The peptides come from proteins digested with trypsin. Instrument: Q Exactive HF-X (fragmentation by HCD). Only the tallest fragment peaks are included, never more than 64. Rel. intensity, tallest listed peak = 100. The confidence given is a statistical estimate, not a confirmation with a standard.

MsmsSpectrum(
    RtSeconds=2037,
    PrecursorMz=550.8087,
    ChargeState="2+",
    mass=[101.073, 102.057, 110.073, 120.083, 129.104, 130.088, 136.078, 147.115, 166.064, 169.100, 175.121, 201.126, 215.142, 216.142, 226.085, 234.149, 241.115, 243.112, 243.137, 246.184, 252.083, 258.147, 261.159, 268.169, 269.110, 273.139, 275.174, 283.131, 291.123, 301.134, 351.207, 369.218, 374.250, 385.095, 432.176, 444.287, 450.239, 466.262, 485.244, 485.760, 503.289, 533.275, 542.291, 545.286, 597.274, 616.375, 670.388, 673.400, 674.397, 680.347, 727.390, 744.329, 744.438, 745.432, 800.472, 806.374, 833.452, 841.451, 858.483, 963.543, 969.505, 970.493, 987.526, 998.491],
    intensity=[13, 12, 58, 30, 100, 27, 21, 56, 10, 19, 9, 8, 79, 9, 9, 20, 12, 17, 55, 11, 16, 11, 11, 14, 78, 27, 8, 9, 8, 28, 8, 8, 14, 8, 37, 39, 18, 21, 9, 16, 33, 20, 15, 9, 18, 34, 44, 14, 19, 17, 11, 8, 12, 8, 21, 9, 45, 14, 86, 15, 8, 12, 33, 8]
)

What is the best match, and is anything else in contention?
IENQLEQVK [99%]

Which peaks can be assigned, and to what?
101.07 imm(Q); 102.06 imm(E); 129.10 y1-H2O; 130.09 y1-NH3; 147.12 y1; 215.14 a2; 243.14 b2; 246.18 y2; 485.24 b4; 503.29 y4; 542.29 p-NH3++; 616.38 y5; 744.44 y6; 841.45 y7-NH3; 858.48 y7; 969.51 y8-H2O; 970.49 y8-NH3; 987.53 y8